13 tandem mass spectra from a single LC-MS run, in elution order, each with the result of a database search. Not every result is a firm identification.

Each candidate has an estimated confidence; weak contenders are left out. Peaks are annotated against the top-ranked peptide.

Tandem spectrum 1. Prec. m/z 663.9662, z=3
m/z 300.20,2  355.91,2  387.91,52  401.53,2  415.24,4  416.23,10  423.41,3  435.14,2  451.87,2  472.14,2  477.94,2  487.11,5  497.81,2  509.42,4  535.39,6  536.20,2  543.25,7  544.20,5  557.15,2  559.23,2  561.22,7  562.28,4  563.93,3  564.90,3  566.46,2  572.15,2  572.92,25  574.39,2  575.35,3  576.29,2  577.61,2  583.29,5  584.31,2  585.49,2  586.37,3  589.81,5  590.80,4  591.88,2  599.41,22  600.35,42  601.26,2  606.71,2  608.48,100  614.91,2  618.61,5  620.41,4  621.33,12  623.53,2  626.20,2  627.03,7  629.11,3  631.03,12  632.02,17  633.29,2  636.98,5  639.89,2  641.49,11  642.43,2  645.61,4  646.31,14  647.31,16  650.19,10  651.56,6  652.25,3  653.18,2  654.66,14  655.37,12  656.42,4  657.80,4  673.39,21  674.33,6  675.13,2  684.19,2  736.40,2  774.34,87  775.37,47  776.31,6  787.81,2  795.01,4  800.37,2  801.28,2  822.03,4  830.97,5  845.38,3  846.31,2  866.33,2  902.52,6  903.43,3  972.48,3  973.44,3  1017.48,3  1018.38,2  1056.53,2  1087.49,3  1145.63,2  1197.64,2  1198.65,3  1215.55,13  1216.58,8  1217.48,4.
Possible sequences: unknown
Neutral mass: 1988.877 Da

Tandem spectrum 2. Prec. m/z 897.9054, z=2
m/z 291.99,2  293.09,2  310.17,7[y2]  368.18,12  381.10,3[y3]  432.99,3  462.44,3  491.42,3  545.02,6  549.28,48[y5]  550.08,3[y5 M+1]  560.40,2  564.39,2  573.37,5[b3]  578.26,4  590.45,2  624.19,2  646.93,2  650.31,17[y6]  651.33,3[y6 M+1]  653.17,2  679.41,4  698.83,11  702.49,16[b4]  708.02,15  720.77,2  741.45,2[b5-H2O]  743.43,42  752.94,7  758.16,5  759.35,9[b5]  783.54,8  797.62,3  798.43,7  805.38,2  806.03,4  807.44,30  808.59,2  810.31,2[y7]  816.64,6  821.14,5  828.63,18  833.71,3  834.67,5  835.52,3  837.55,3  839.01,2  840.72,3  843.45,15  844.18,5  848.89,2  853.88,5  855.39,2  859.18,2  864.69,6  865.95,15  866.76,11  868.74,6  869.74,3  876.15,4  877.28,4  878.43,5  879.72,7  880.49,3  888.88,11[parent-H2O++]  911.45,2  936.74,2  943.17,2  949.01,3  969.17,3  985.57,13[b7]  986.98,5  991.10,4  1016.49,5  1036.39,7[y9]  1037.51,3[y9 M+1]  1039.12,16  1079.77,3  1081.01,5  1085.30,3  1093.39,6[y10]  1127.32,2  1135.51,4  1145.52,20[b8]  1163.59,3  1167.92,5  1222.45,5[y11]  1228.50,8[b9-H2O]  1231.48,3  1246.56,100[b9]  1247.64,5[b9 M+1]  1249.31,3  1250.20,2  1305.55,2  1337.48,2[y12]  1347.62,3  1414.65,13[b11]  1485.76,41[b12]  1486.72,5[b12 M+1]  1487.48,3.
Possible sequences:
1. (+229.16)-DLDEGPEC(+57.02)TPAAQY (99%)
Modifications: a TMT 6/10/11-plex tag on the N-terminus and carbamidomethylation on C8
Monoisotopic mass: 1793.7981 Da
Neutral mass: 1793.796 Da

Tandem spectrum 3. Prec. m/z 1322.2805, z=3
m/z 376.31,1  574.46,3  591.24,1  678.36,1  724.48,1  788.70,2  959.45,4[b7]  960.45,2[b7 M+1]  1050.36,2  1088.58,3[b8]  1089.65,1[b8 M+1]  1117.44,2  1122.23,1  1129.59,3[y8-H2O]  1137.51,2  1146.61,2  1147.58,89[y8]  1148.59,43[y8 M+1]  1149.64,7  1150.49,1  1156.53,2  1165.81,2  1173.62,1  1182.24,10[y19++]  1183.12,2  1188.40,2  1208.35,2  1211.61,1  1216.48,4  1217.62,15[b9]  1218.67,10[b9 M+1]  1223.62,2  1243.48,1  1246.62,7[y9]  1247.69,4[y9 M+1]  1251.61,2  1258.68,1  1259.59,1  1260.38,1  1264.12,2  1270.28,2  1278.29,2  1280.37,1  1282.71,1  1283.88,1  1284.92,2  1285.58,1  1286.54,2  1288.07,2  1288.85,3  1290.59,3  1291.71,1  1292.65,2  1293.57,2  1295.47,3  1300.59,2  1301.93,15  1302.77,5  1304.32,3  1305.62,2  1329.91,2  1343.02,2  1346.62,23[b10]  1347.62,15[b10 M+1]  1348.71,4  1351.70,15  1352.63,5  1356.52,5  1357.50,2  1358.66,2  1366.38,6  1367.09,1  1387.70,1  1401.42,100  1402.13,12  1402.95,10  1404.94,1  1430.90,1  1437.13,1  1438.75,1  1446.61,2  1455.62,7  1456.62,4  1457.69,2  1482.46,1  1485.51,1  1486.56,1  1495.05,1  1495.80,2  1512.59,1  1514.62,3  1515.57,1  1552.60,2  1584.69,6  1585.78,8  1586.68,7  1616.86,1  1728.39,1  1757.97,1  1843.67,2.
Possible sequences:
1. (+229.16)-GMVAEEIEEEP(+15.99)AAGDDEELEEEAVPQDESSQK(+229.16) isolated at M+1 (60%)
2. (+229.16)-GM(+15.99)VAEEIEEEPAAGDDEELEEEAVPQDESSQK(+229.16) isolated at M+1 (25%)
The fragments leave the site open.
Neutral mass: 3963.820 Da (M+1 peak)

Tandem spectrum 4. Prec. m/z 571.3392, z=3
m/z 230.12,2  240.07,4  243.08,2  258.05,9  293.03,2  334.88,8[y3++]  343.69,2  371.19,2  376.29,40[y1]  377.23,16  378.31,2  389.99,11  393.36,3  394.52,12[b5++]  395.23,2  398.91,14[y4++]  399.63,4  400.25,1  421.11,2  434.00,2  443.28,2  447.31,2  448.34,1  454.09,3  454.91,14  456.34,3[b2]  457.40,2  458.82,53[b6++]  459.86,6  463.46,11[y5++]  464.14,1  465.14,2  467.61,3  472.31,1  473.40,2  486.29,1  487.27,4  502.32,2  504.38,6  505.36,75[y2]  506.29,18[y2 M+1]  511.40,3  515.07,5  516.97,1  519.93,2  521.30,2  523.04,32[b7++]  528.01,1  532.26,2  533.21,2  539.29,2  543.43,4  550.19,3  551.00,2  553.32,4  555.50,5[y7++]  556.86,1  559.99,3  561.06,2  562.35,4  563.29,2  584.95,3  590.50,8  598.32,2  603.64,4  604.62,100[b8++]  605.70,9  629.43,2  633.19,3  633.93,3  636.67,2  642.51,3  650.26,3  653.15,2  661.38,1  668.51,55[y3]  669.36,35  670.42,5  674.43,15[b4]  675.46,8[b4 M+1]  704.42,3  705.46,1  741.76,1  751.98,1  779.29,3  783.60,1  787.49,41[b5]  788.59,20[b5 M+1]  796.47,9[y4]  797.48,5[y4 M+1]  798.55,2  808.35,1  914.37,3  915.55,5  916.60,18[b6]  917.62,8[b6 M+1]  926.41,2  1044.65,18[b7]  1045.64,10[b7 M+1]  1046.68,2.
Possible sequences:
1. (+229.16)-LIFAIEQYEK(+229.16) (99%)
Modifications: a TMT 6/10/11-plex tag on the N-terminus and a TMT 6/10/11-plex tag on K10
Monoisotopic mass: 1710.9962 Da
Neutral mass: 1710.996 Da

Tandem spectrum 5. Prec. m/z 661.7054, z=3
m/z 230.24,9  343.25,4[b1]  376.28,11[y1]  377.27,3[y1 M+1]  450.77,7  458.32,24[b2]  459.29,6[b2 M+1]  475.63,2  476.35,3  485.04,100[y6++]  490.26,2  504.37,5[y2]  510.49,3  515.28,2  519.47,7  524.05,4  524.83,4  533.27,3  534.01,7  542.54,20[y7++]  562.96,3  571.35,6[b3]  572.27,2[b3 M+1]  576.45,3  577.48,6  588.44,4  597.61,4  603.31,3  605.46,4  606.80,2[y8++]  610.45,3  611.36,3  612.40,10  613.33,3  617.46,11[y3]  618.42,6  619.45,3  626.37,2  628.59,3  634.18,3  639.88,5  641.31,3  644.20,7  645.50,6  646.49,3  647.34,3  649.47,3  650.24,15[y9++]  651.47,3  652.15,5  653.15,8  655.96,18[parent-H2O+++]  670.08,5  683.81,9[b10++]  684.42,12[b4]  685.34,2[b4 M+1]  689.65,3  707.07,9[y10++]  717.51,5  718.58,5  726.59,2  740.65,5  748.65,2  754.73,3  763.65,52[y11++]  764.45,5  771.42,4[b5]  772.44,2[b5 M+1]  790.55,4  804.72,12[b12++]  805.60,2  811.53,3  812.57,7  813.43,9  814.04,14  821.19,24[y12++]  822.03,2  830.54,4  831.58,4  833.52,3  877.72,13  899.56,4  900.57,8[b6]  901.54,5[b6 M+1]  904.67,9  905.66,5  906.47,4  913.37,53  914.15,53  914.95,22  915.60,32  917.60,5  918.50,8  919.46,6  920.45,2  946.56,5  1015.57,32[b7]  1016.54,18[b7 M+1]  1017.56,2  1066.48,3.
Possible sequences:
1. (+229.16)-LDIISEDISELQK(+229.16), carrying a sodium ion in place of a proton (+21.982 Da) at an undetermined site (90%)
Neutral mass: 1982.094 Da

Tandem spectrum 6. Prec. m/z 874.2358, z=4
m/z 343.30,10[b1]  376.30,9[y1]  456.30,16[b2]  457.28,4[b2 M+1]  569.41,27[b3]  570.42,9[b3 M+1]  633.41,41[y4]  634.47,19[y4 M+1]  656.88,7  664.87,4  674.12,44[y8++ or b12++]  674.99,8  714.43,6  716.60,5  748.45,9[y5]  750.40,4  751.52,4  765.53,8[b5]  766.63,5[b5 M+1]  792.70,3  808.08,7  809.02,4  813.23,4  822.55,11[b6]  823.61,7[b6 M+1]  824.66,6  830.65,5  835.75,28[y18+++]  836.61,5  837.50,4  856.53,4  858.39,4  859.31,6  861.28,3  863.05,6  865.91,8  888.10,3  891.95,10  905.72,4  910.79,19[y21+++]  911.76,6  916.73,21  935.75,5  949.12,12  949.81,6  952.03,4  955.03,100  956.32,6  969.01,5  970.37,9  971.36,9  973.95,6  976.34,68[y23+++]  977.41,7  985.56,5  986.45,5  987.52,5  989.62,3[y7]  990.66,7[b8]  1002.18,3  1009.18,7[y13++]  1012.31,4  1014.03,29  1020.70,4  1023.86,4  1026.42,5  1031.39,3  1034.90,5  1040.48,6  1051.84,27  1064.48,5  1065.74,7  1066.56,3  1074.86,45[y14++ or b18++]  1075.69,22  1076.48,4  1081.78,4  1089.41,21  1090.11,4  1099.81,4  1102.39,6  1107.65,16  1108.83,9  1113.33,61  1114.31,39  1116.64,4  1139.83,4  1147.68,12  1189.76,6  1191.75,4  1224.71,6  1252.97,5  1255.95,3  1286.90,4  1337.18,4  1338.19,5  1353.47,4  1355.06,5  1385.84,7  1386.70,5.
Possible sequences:
1. (+229.16)-LILPVGPAGGNQMLEQYDK(+229.16)LQDGSIK(+229.16) + a sodium ion in place of a proton (+21.982 Da) (site open) (90%)
Neutral mass: 3492.914 Da

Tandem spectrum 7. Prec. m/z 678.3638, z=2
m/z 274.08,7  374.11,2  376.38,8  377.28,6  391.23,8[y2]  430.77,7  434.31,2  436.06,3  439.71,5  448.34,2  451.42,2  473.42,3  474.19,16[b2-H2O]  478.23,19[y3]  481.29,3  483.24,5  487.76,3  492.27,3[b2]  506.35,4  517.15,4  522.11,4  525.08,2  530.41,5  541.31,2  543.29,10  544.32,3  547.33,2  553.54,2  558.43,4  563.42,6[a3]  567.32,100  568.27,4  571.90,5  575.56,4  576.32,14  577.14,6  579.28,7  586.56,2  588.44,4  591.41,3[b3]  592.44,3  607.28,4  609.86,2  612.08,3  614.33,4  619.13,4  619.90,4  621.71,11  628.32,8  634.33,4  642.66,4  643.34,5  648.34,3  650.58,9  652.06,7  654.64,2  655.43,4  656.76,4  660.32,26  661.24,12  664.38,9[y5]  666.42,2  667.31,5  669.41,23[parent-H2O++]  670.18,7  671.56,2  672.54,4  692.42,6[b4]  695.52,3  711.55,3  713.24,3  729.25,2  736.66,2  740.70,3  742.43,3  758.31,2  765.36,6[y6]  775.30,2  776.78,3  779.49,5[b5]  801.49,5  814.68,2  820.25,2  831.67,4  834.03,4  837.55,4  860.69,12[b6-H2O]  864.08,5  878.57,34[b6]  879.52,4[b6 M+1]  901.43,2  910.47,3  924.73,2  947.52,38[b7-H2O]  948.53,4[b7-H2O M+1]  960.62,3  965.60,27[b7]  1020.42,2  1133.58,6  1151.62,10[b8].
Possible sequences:
1. (+229.16)-YVVTSVSWW (99%)
Modifications: a TMT 6/10/11-plex tag on the N-terminus
Monoisotopic mass: 1354.7124 Da
Neutral mass: 1354.713 Da

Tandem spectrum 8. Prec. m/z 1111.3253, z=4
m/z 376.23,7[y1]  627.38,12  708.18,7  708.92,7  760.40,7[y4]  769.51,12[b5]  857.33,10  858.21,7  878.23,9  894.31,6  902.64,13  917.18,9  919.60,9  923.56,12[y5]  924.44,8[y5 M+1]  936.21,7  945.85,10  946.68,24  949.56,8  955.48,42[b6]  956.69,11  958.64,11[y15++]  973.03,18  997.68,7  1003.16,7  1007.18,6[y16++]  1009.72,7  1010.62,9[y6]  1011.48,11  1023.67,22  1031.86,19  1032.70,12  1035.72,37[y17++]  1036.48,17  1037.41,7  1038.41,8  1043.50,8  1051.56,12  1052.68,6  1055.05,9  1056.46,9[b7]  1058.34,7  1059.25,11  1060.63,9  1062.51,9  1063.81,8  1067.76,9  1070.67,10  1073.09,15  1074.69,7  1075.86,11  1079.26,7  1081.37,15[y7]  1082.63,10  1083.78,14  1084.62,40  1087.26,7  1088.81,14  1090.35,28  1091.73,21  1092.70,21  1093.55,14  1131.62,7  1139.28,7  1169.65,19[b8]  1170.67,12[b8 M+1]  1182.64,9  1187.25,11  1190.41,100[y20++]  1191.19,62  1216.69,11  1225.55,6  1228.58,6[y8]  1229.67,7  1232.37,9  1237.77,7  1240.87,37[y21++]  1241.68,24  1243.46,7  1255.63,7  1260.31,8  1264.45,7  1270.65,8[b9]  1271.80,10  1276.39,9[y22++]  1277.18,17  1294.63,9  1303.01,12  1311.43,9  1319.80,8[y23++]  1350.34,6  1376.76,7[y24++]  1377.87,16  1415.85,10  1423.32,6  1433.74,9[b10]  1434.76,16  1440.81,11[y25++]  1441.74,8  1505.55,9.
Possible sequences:
1. (+229.16)-SLPEIWTLTYQQNSATPVLGPNSTANSIM(+15.99)ASYQQQK(+229.16) isolated at M+1 (95%)
Modifications: a TMT 6/10/11-plex tag on the N-terminus, oxidation on M29 and a TMT 6/10/11-plex tag on K36
Monoisotopic mass: 4440.2677 Da
Neutral mass: 4441.272 Da (M+1 peak)

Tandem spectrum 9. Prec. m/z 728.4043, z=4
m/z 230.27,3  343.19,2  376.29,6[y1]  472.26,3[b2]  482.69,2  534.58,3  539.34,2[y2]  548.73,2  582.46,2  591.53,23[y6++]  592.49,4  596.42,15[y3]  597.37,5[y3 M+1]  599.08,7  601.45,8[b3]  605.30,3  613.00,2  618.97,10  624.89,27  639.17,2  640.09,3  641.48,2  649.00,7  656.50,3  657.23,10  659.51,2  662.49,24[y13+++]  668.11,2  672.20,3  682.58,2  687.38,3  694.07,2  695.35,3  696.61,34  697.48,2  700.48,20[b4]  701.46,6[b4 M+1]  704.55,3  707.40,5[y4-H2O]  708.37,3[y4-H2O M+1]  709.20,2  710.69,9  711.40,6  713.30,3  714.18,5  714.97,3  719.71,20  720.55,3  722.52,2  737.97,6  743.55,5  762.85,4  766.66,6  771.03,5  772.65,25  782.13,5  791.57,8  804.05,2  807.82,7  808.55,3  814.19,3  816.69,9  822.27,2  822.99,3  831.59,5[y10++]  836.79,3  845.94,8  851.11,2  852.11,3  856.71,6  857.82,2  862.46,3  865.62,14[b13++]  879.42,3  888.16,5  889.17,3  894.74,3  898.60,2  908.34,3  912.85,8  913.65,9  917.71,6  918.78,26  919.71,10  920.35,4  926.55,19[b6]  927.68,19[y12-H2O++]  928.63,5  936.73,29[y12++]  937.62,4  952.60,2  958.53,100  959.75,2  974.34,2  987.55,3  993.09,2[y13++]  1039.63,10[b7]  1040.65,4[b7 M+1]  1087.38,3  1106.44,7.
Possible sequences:
1. (+229.16)-IEEVPELPLVVEDK(+229.16)VEGYK(+229.16) and a calcium ion in place of two protons (+37.947 Da), position not fixed by the fragments (90%)
Neutral mass: 2909.588 Da

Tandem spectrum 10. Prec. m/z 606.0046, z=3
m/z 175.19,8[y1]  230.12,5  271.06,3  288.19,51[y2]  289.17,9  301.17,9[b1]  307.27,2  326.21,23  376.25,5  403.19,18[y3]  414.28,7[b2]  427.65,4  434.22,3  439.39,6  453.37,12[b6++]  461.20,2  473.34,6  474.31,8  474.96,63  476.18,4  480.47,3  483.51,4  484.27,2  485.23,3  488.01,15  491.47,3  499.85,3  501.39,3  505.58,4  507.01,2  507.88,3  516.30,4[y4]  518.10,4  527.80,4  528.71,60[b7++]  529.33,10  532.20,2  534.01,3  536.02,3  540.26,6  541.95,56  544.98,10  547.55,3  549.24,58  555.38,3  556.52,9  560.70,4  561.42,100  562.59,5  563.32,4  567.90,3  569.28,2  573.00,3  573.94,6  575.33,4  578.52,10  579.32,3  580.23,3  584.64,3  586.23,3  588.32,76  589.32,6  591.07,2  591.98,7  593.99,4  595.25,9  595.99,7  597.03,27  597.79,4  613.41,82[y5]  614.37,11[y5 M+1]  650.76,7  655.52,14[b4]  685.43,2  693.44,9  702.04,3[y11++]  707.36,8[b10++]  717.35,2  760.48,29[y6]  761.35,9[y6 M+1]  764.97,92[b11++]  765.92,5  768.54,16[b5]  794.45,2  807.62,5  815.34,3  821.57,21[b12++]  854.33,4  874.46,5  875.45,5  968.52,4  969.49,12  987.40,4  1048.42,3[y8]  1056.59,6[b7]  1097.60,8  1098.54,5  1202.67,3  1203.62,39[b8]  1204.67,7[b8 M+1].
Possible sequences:
1. (+229.16)-ALQLLHC(+47.98)FPLDIR (90%)
Modifications: a TMT 6/10/11-plex tag on the N-terminus and trioxidation on C7
Monoisotopic mass: 1814.9916 Da
Neutral mass: 1814.992 Da

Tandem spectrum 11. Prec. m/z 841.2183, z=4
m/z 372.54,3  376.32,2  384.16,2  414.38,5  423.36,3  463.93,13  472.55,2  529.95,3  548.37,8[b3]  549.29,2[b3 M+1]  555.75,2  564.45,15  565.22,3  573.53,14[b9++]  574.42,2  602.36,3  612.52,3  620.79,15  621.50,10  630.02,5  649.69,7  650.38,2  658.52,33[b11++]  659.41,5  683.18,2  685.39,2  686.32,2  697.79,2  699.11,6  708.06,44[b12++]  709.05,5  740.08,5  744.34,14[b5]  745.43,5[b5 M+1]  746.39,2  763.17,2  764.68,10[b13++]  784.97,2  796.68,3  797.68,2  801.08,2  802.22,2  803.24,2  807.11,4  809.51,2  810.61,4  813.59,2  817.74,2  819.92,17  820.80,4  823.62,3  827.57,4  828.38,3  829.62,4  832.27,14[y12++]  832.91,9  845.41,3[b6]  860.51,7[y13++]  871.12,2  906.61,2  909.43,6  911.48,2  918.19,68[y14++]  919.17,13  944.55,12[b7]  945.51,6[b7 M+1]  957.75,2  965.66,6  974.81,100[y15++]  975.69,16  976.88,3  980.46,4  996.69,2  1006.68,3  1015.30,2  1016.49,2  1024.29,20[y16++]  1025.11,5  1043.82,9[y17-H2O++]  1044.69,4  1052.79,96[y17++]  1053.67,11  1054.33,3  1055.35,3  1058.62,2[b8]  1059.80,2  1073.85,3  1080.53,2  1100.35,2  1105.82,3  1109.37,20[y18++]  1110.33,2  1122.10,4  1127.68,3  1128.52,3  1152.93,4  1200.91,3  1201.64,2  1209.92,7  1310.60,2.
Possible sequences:
1. (+229.16)-GFNPVTVNSLGVLN(+0.98)GAQLFSLNK(+229.16)DELR (95%)
Modifications: a TMT 6/10/11-plex tag on the N-terminus, deamidation on N14 and a TMT 6/10/11-plex tag on K23
Monoisotopic mass: 3360.8447 Da
Neutral mass: 3360.844 Da

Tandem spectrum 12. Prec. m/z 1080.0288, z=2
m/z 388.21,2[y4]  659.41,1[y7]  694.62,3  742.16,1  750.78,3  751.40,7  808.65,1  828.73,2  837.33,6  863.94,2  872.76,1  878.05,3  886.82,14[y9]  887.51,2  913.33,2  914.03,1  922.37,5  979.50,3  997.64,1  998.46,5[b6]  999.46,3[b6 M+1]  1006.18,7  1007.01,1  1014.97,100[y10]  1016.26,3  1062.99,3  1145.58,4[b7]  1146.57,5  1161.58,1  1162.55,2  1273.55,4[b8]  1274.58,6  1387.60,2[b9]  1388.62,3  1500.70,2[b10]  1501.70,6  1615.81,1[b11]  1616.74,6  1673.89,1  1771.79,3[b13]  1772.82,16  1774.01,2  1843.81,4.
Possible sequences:
1. (+229.16)-IYDDDFFQNLDGVANAL (90%)
Modifications: a TMT 6/10/11-plex tag on the N-terminus
Monoisotopic mass: 2158.0422 Da
Neutral mass: 2158.043 Da

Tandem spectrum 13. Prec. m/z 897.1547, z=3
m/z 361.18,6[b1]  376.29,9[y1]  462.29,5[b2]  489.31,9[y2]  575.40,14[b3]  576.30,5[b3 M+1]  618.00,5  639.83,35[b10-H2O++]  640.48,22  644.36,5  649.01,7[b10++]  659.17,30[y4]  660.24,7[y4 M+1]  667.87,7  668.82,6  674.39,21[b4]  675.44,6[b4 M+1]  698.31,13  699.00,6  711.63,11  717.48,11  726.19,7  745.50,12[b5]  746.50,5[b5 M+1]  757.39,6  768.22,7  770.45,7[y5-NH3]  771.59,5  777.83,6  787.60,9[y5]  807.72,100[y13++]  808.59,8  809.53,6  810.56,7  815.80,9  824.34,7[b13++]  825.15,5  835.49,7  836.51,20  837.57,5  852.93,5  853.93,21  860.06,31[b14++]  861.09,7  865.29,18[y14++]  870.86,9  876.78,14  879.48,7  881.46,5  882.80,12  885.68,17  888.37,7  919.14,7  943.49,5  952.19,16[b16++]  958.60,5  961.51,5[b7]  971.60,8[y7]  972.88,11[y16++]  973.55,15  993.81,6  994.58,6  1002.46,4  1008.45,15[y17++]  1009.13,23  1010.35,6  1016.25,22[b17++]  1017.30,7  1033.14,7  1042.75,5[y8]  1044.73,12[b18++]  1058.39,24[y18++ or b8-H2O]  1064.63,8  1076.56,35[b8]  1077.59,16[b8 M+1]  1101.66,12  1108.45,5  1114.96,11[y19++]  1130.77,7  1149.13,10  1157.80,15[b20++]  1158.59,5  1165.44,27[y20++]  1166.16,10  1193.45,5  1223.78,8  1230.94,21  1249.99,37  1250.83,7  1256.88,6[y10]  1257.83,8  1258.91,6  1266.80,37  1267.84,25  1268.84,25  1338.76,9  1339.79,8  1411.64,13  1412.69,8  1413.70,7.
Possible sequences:
1. (+229.16)-MTLVASEDYGDTLAAIQGLLK(+229.16) + a sodium ion in place of a proton (+21.982 Da) (site open) (90%)
Neutral mass: 2688.442 Da

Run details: Species: Homo sapiens. Experimental condition: fraction: 2. For digestion, trypsin was used. The peptide ions were fragmented by CID; the mass spectrometer was Orbitrap Fusion Lumos. Fragment masses are of low resolution, good to about 0.5 m/z.